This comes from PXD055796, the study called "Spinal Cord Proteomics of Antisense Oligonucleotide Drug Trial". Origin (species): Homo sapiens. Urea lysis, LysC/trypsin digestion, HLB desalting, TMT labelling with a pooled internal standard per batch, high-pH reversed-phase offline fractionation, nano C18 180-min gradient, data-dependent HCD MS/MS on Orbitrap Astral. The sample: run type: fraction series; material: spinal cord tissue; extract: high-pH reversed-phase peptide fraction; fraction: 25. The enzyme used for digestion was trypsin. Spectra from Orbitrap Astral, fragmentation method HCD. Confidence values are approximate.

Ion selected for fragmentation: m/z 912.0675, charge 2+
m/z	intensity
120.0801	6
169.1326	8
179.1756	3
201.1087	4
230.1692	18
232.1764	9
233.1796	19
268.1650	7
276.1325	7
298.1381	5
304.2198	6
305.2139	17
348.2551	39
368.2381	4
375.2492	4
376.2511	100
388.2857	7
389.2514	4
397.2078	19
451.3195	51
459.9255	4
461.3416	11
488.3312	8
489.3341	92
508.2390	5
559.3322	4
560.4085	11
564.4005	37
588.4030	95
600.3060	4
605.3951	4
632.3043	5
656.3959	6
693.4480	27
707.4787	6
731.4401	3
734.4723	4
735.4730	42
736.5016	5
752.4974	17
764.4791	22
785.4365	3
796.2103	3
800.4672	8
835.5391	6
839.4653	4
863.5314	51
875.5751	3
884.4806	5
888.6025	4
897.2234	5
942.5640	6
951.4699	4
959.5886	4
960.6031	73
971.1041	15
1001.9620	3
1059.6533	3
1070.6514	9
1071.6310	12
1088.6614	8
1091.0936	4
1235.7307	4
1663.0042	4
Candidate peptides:
#1 (tmtpro)-ALVFQPVAELK(tmtpro)	high, 99%
Modifications: a TMTpro tag on the N-terminus and a TMTpro tag on K11 | Chemical formula: C74[13C]14H145N15[15N]4O21 | Bonds covered: 9 of 10 | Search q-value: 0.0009 | Protein's organism: Homo sapiens | Residues the ladder does not order: P6-V7
Identified fragments: imm. F = 120.0801; int. PVA = 268.1650; int. FQ = 276.1325; whole tag = 305.2139; a1 = 348.2551; b1 = 376.2511; int. PVAE = 397.2078; y1 = 451.3195; a2 = 461.3416; b2 = 489.3341; a3 = 560.4085; y2 = 564.4005; b3 = 588.4030; y3 = 693.4480; a4 = 707.4787; b4 = 735.4730; y4 = 764.4791; a5 = 835.5391; b5 = 863.5314; b6-H2O = 942.5640; y6 = 960.6031; b7 = 1059.6533; y7-H2O = 1070.6514; y7-NH3 = 1071.6310; y7 = 1088.6614; y8 = 1235.7307